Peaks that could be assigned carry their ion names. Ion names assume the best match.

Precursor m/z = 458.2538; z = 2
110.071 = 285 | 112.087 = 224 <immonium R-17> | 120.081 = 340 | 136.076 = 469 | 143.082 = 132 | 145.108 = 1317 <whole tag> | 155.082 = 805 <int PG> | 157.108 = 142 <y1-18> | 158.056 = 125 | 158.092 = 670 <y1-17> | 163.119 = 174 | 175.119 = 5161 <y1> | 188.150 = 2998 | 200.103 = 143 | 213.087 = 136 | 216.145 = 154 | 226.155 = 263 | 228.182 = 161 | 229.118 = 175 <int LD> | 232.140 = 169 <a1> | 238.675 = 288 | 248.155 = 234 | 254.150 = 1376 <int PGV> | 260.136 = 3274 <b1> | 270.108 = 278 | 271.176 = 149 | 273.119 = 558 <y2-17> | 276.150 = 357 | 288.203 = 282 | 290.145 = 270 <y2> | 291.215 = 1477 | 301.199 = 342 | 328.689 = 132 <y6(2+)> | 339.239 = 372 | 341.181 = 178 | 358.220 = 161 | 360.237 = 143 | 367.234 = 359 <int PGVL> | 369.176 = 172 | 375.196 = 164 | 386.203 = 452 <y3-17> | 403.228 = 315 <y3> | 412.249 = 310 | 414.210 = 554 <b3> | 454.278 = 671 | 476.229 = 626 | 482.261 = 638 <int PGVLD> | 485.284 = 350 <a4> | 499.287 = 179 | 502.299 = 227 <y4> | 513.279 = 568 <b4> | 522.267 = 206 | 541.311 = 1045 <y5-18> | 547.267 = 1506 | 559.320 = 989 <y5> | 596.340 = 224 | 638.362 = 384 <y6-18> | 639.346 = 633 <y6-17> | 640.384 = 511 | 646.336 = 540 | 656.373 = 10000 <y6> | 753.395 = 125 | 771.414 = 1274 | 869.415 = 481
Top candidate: (itraq4)-DPGVLDR
Posterior probability: 0.99
Modifications: an iTRAQ 4-plex tag on the N-terminus
Formula: C36[13C]3H66N11[15N]O13
Calculated monoisotopic mass: 914.4943 Da
Share of listed intensity explained: 65%
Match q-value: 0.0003
Taxon: Mus musculus
Neutral mass: 914.493 Da
Stretches of unproven order: none

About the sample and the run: The sample derives from Mus musculus. Sample conditions: material: sperm; itraq mix: Cmtm4 knockout and wild type. Digestion protease: trypsin. Acquisition was done on Q Exactive.